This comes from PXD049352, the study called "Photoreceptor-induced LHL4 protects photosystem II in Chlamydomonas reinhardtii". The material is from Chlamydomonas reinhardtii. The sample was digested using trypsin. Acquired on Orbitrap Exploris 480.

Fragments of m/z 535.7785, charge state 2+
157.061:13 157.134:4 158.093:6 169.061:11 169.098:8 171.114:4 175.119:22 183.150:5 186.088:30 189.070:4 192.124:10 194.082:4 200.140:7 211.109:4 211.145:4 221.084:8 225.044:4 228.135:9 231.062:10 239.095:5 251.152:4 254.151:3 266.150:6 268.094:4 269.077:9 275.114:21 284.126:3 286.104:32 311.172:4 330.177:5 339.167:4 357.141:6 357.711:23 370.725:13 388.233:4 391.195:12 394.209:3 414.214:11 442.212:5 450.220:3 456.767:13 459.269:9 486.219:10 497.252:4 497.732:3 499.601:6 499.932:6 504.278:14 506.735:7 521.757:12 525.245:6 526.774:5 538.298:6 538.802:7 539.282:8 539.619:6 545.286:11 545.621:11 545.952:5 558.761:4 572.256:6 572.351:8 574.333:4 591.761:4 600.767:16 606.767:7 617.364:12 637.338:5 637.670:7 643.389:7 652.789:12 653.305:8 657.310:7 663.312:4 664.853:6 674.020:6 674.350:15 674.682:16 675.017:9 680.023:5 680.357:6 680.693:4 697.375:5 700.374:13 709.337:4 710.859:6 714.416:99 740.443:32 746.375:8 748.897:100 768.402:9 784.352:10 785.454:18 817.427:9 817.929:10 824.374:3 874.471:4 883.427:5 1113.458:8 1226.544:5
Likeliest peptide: (+27.99)-QEAPLITDR
Confidence: 85%
Next best: other [15%]
Modified residues: formylation on the N-terminus; Calculated monoisotopic mass: 1069.5404 Da; Error: +1.9 ppm; Share of listed intensity explained: 27%; Bonds covered: 7 of 8; Protein match: Cytochrome b559 subunit alpha (psbE, P48268); Location: 61-69; Organism: Chlamydomonas reinhardtii
Annotated peaks: {"157.06": "b1", "158.09": "y1-NH3", "175.12": "y1", "268.09": "b2-H2O", "269.08": "b2-NH3", "286.10": "b2", "357.14": "b3", "357.71": "y6++", "391.20": "y3", "504.28": "y4", "526.77": "p-H2O++", "617.36": "y5", "680.36": "b6", "714.42": "y6", "785.45": "y7"}